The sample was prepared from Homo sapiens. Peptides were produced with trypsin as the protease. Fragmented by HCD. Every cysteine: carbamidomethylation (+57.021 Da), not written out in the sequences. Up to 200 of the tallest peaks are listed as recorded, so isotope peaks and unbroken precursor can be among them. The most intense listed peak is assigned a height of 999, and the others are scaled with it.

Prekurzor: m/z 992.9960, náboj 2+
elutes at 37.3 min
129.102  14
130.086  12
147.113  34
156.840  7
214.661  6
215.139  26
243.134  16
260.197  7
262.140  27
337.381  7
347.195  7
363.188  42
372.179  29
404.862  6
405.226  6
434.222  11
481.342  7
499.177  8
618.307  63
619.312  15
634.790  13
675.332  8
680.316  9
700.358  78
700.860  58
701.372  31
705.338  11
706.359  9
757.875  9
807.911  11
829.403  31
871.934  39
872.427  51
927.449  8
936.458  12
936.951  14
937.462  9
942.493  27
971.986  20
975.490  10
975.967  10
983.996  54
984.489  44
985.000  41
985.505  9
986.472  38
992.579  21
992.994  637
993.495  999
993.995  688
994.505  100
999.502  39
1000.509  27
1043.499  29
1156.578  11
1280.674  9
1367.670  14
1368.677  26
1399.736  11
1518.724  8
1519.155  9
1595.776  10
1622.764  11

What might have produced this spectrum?
1. IEEVDSRIGPPSSPSATDK, secure, 99%

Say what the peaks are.
129.102 y1-18; 130.086 y1-17; 147.113 y1; 215.139 a2; 243.134 b2; 262.140 y2; 363.188 y3; 372.179 b3; 434.222 y4; 618.307 y6; 619.312 y6 M+1; 675.332 b13-18^2; 700.358 y14^2; 700.860 y14^2 M+1; 705.338 y7; 757.875 y15^2; 829.403 b7; 871.934 y17^2; 872.427 y17^2 M+1; 927.449 y18-18^2; 936.458 y18^2; 942.493 b8; 983.996 precursor-18^2; 986.472 y10; 992.994 precursor^2; 993.495 precursor^2 M+1; 993.995 precursor^2 M+2; 994.505 precursor^2 M+3; 999.502 b9; 1000.509 b9 M+1; 1043.499 y11; 1156.578 y12; 1367.670 b13; 1399.736 y14; 1595.776 y16-18

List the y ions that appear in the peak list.
y1, y2, y3, y4, y6, y7, y10, y11, y12, y14, y15, y17 and y18.